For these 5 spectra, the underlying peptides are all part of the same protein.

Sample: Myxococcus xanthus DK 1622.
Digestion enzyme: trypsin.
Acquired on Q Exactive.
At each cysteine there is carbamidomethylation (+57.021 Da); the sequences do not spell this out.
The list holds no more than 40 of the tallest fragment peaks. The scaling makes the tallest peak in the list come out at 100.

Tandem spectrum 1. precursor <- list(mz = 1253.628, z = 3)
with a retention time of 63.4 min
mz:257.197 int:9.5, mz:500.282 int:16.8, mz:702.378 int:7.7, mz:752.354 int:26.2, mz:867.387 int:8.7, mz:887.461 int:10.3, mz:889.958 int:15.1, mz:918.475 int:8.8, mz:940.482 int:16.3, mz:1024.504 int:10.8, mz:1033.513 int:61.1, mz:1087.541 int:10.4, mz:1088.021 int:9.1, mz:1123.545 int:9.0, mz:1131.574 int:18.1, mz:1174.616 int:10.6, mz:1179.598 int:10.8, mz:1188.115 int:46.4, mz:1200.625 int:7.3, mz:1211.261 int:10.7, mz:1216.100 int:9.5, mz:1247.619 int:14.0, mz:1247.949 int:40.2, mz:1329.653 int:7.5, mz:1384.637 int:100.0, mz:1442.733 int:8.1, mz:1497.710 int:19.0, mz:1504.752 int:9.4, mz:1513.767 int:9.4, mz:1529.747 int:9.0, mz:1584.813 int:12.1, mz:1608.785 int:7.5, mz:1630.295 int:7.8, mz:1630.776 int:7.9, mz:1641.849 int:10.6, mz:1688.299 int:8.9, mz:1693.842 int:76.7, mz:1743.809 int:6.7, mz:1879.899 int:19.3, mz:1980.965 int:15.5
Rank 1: KKQDTTGQAEIELAAGHTGEPVLPGTYVDYETSPR
How sure: 0.99
Labelled peaks: 752.354 [y6]; 867.387 [y7 +D]; 1384.637 [y12]; 1497.710 [y13 +L]; 1693.842 [y15 +PV]; 1879.899 [y17 +GE]; 1980.965 [y18 +T]; 1088.021 [y20^2 +GH]; 1123.545 [y21^2 +A]; 1630.295 [y31^2]; 257.197 [b2 +KK]; 500.282 [b4 +QD]; 702.378 [b6 +TT]; 887.461 [b8 +GQ]; 1087.541 [b10 +AE]; 1200.625 [b11 +I]; 1329.653 [b12 +E]; 1442.733 [b13 +L]; 1513.767 [b14 +A]; 1584.813 [b15 +A]; 1641.849 [b16 +G]; 889.958 [b17^2 +H]; 940.482 [b18^2 +T]; 1033.513 [b20^2 +GE]; 1131.574 [b22^2 +PV]; 1188.115 [b23^2 +L]; 1024.504 [b20-18^2]; 1179.598 [b23-17^2]; 1247.619 [precursor-18^3]; 1247.949 [precursor-17^3]

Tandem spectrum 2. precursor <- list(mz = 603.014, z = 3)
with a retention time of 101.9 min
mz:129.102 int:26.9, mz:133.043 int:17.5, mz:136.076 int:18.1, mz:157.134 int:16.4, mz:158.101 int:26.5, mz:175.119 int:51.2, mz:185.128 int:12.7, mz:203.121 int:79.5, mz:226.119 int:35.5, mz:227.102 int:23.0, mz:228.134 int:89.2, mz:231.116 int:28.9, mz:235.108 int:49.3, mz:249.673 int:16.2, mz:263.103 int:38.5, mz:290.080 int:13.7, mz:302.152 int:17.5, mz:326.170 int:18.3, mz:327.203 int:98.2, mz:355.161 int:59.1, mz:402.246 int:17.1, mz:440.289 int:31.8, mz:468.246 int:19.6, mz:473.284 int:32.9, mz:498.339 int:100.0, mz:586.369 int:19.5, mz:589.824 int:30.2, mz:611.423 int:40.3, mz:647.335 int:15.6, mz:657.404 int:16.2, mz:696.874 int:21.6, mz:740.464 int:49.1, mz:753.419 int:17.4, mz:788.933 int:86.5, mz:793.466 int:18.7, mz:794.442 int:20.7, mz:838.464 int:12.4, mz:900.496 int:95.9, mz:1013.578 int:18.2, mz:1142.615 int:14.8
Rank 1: VQVIPQELCELPLLR
How sure: 0.90
Labelled peaks: 175.119 [y1 +R]; 498.339 [y4 +PLL]; 249.673 [y4^2]; 611.423 [y5 +L]; 740.464 [y6 +E]; 900.496 [y7 +C]; 1013.578 [y8 +L]; 1142.615 [y9 +E]; 228.134 [b2 +VQ]; 327.203 [b3 +V]; 440.289 [b4 +I]; 794.442 [b7 +PQE]; 226.119 [internal PQ]; 290.080 [internal CE]; 355.161 [internal PQE]; 468.246 [internal IPQE]; 133.043 [Imm-C(cam)]
Likely co-fragmented peptide: DFLPEVYSEAALALNR [z=3] - 263.103 [b2]; 402.246 [y3]; 473.284 [y4]; 586.369 [y5]; 657.404 [y6]

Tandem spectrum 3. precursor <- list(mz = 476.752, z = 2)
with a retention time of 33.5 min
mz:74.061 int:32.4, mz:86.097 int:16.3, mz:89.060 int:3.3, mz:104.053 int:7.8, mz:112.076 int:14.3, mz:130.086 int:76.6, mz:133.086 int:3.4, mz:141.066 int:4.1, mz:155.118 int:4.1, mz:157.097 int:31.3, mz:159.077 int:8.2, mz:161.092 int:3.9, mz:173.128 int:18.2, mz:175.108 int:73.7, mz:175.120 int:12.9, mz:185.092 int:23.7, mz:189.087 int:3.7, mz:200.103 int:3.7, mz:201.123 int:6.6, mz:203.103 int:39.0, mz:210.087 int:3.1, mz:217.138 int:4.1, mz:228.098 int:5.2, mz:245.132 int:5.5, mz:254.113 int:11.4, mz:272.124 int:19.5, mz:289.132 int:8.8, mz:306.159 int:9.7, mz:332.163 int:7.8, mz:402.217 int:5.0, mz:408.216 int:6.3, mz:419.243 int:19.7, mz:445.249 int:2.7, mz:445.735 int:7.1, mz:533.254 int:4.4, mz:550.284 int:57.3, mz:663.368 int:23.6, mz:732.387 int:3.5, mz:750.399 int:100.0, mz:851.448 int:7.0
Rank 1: TTSIMLMR
How sure: 0.99
Labelled peaks: 175.120 [y1 +R]; 306.159 [y2 +M]; 419.243 [y3 +L]; 550.284 [y4 +M]; 663.368 [y5 +I]; 750.399 [y6 +S]; 851.448 [y7 +T]; 203.103 [b2 +TT]; 289.132 [y2-17]; 402.217 [y3-17]; 533.254 [y4-17]; 732.387 [y6-18]; 185.092 [b2-18]; 272.124 [b3-18]; 74.061 [a1]; 175.108 [a2]; 161.092 [internal TS-28]; 173.128 [internal SI-28]; 189.087 [internal TS]; 201.123 [internal SI]; 217.138 [internal IM-28]; 245.132 [internal IM]; 332.163 [internal SIM]; 445.249 [internal SIML]; 86.097 [Imm-L/I]; 104.053 [Imm-M]

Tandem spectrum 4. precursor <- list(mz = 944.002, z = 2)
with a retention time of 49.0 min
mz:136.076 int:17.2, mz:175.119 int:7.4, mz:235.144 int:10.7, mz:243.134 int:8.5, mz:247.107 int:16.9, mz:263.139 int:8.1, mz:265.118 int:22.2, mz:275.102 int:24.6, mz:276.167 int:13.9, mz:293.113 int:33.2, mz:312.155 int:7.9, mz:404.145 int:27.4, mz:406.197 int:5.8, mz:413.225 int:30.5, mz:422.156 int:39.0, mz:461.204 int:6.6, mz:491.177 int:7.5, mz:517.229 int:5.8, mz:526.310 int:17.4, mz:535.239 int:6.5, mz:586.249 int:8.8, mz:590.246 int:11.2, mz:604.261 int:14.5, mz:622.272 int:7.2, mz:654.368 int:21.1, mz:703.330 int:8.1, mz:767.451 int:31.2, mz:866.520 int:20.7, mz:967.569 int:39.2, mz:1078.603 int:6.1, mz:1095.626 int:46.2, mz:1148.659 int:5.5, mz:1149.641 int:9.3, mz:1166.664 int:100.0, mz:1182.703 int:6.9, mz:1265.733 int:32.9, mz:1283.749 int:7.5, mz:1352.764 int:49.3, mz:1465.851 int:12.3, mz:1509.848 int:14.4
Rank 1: EYELSVAQTVLQIHTR
How sure: 0.99
Labelled peaks: 175.119 [y1 +R]; 276.167 [y2 +T]; 413.225 [y3 +H]; 526.310 [y4 +I]; 654.368 [y5 +Q]; 767.451 [y6 +L]; 866.520 [y7 +V]; 967.569 [y8 +T]; 1095.626 [y9 +Q]; 1166.664 [y10 +A]; 1265.733 [y11 +V]; 1352.764 [y12 +S]; 1465.851 [y13 +L]; 293.113 [b2 +EY]; 422.156 [b3 +E]; 535.239 [b4 +L]; 622.272 [b5 +S]; 1078.603 [y9-17]; 1148.659 [y10-18]; 1149.641 [y10-17]; 275.102 [b2-18]; 404.145 [b3-18]; 517.229 [b4-18]; 604.261 [b5-18]; 703.330 [b6-18]; 265.118 [a2]; 243.134 [internal EL]; 406.197 [internal YEL]; 136.076 [Imm-Y]

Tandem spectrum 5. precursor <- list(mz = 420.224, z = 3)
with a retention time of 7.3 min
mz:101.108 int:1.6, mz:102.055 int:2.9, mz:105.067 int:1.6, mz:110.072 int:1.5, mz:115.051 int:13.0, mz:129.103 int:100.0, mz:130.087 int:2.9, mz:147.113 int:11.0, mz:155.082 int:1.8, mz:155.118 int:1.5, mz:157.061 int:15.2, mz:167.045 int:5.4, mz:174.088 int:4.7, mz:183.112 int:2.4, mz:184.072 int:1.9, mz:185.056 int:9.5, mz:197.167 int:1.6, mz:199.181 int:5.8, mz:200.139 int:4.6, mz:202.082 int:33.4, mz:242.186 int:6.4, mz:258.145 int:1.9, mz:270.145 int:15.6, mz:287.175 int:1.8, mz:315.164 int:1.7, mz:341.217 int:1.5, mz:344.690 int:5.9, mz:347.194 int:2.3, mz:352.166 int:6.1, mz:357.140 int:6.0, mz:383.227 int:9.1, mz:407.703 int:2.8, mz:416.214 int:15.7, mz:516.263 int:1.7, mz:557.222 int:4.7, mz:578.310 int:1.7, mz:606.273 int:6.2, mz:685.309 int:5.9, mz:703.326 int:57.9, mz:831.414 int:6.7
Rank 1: SNIIKPGSDAEK
How sure: 0.90
Labelled peaks: 147.113 [y1 +K]; 347.194 [y3 +AE]; 606.273 [y6 +GSD]; 703.326 [y7 +P]; 352.166 [y7^2]; 831.414 [y8 +K]; 416.214 [y8^2]; 202.082 [b2 +SN]; 315.164 [b3 +I]; 129.103 [y1-18]; 130.087 [y1-17]; 258.145 [y2-18]; 685.309 [y7-18]; 407.703 [y8-17^2]; 184.072 [b2-18]; 185.056 [b2-17]; 174.088 [a2]; 287.175 [a3]; 155.082 [internal PG]; 242.186 [internal IK]; 341.217 [internal NII]; 357.140 [internal PGSD]; 557.222 [internal PGSDAE]; 101.108 [Imm-K]; 102.055 [Imm-E]

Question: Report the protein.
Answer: Cyclic nucleotide-binding domain protein (MXAN_6248, Q1CYZ6).

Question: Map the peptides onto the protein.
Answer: SNIIKPGSDAEK (2-13), VQVIPQELCELPLLR (82-96), KKQDTTGQAEIELAAGHTGEPVLPGTYVDYETSPR (218-252), EYELSVAQTVLQIHTR (253-268), TTSIMLMR (395-402).

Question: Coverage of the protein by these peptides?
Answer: 86 out of 469 residues (18%).